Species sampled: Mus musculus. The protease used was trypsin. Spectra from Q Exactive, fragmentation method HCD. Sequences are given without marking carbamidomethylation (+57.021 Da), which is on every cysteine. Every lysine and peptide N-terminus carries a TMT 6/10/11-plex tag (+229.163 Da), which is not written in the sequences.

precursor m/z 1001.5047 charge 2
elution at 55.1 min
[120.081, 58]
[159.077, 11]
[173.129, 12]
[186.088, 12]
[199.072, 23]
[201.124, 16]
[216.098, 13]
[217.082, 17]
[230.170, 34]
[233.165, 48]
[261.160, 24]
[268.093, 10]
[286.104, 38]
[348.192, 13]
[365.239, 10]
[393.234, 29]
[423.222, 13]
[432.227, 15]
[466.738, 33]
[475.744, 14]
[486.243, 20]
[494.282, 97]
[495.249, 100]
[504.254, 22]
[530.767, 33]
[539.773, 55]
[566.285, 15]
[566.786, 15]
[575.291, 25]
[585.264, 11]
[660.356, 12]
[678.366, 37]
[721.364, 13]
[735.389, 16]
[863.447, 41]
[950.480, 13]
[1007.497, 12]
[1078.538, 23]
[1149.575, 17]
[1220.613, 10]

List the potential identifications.
YTPSGQSGAAASESLFIS
Confidence: 99%

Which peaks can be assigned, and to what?
393.23 = b1 | 494.28 = b2 | 678.37 = b4 | 735.39 = b5 | 863.45 = b6 | 950.48 = b7 | 1007.50 = b8 | 1078.54 = b9 | 1149.58 = b10 | 1220.61 = b11 | 201.12 = y2-H2O | 348.19 = y3-H2O | 660.36 = b4-H2O | 365.24 = a1 | 216.10 = internal SGA | 120.08 = immonium F | 230.17 = tag ion

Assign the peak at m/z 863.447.
The peak at m/z 863.447 comes from b6, that is, the first 6 residues (YTPSGQ), charge 1+.

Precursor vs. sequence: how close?
m/z (calc) = 1001.5020; error = +2.7 ppm.

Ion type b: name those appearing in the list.
b1, b2, b4, b5, b6, b7, b8, b9, b10 and b11.

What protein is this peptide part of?
Fructose-bisphosphate aldolase A (Aldoa, P05064), residues 343 to 360.